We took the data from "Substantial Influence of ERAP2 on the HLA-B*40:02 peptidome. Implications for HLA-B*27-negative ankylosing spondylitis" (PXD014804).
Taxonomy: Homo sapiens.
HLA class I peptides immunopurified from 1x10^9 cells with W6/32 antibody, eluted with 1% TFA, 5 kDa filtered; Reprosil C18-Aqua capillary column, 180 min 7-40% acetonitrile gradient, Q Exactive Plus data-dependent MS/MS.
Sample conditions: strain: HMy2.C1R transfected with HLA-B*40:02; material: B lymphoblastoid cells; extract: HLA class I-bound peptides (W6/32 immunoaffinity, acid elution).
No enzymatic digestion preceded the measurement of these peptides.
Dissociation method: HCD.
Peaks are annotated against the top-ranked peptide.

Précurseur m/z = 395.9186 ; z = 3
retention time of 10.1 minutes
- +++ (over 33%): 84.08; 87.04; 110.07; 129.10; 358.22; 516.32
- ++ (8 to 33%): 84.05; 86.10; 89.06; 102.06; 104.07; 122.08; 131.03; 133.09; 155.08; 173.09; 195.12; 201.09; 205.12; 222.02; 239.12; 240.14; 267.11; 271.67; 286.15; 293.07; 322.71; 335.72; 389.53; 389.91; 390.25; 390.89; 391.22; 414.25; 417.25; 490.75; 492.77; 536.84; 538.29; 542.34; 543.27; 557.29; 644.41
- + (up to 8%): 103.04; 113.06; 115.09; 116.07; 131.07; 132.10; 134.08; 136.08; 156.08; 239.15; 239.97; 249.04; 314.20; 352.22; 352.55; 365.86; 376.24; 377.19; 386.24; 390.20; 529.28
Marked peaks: 132.10 y1+ +L; 417.25 y3+ +ER; 516.32 y4+ +V; 644.41 y5+ +K; 322.71 y5++; 286.15 b2+ +RE; 414.25 b3+ +K; 542.34 b4+ +K; 271.67 b4++; 335.72 b5++ +K; 314.20 y5-NH3++; 389.91 parent-H2O+++; 390.25 parent-NH3+++; 386.24 EKK internal; 84.05 imm E-H2O; 84.08 imm K-NH3; 86.10 imm L/I; 102.06 imm E
Matches:
1) REKKKVERL (confident, 99%)
Mods: none
Molecular formula: C51H96N18O14
Calculated monoisotopic mass: 1184.7353 Da
Precursor mass error: -1.2 ppm
Explained intensity: 37%
Bonds covered: 6 of 8
From protein: Protein DEK (DEK, P35659)
Position in protein: 58-66